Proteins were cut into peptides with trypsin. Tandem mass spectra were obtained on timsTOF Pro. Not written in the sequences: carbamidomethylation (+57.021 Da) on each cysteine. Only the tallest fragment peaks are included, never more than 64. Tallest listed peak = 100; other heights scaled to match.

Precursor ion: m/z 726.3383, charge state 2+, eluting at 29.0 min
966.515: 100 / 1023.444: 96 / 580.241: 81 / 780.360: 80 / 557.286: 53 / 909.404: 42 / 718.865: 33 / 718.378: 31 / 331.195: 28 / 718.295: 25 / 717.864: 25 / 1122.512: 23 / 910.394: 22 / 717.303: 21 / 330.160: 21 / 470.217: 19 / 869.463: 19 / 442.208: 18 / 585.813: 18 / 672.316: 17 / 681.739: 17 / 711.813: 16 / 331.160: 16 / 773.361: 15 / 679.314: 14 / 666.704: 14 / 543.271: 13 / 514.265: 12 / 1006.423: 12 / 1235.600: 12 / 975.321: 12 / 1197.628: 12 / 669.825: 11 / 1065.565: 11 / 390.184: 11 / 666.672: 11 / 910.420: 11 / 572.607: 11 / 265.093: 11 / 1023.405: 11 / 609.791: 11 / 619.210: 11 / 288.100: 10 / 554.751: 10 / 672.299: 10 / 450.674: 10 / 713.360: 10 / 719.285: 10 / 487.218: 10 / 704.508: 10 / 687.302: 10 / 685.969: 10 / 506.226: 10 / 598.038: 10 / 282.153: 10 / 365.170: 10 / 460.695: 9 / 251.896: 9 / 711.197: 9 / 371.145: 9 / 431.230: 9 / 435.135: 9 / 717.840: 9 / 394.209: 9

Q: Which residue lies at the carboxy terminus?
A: R, arginine.

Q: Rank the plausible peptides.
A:
1) SELVNETVSACSR, confident, 99%

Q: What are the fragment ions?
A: b3 at 330.160, y6-H2O++ at 331.160, b5 at 543.271, y5 at 580.241, y11-NH3++ at 609.791, b6 at 672.316, y6 at 679.314, b7 at 773.361, y7 at 780.360, y8 at 909.404, y9-NH3 at 1006.423, y9 at 1023.444, y10 at 1122.512, y11 at 1235.600

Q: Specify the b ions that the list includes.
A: b3, b5, b6 and b7.

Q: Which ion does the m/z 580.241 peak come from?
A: m/z 580.241, ion y5, the last 5 residues (SACSR), charge 1+.

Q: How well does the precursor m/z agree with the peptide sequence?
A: The m/z calculates to 726.3434, so the error is -7.0 ppm.

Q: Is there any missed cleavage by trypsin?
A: Missed sites: 0.